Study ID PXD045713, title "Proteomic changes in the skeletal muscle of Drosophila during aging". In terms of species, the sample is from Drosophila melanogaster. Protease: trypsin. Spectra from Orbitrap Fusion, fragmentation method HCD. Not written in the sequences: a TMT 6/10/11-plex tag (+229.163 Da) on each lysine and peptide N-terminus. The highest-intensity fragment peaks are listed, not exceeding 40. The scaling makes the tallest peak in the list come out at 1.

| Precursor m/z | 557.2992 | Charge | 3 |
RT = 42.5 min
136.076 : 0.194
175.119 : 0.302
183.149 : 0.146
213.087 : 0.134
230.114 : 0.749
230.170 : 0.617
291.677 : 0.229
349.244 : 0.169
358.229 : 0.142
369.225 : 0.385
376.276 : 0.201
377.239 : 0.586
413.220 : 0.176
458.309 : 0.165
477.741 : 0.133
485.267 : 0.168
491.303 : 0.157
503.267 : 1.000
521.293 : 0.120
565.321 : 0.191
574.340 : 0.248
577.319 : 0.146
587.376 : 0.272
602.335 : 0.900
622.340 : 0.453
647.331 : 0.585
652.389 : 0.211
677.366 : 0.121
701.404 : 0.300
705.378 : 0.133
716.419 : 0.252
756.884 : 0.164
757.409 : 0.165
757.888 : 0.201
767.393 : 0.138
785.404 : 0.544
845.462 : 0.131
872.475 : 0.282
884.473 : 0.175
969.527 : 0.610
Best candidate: FPIEENEGRPPR
Est. probability: 0.99
Modified residues: only the fixed ones; Monoisotopic mass: 1668.8787 Da; Bonds covered: 7 of 11; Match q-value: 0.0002; Protein match: Pinin, isoform B (Pnn, A8JQW3); Residues: 92-103; Measured neutral mass: 1668.876 Da; Order taken from the database: P2-I3, N6-E7, G8-R9
Ions assigned: 175.12 [y1], 369.23 [y3], 291.68 [y5^2], 413.22 [y7^2], 477.74 [y8^2], 647.33 [y11^2], 377.24 [b1], 587.38 [b3], 716.42 [b4], 845.46 [b5], 565.32 [y5-NH3], 349.24 [a1], 230.17 [whole tag]